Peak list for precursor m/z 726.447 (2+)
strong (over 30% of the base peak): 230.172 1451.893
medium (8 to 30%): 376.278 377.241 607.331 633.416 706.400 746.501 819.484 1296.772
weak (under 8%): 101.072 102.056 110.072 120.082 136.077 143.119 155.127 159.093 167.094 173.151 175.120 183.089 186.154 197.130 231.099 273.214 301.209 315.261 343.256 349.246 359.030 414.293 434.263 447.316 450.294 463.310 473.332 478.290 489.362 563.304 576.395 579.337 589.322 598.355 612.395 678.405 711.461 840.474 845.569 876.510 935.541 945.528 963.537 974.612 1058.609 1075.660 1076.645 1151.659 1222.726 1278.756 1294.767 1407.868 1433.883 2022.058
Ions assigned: 102.056 imm. E, 120.082 imm. F, 230.172 whole tag, 349.246 a1, 376.278 y1, 377.241 b1, 450.294 a2, 478.290 b2, 489.362 y2, 576.395 y3, 579.337 a3, 589.322 b3-H2O, 607.331 b3, 633.416 y4, 678.405 a4, 706.400 b4, 746.501 y5, 819.484 b5, 845.569 y6, 876.510 b6, 935.541 a7, 945.528 b7-H2O, 963.537 b7, 974.612 y7, 1058.609 b8-H2O, 1075.660 y8, 1451.893 parent
Assignment: [TMT6plex]-FTEVIGSIK[TMT6plex]
Probability correct: 0.99
PTMs: a TMT 6/10/11-plex tag on the N-terminus and a TMT 6/10/11-plex tag on K9 | Calculated monoisotopic mass: 1450.8801 Da | Bond coverage: 8 of 8 | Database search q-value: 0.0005 | Taxon: Cupriavidus necator | Neutral mass: 1450.879 Da | Residues the ladder does not order: none

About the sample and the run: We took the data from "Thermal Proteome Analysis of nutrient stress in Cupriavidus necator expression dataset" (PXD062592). The sample under study is from Cupriavidus necator H16. The study examines how Cupriavidus necator H16 responds to nitrogen limitation, which induces PHA bioplastic production. Cells were grown 48 h in minimal gluconate medium with full or limited ammonium. They were compared by expression proteomics and by TMT-labelled thermal proteome profiling of intact cells across a heat gradient. Recorded for this sample: strain: H16; material: cells. Digest: trypsin. Data acquired on Q Exactive. These are deconvoluted peaks, so an ion of higher charge, the precursor included, can appear at its 1+ m/z.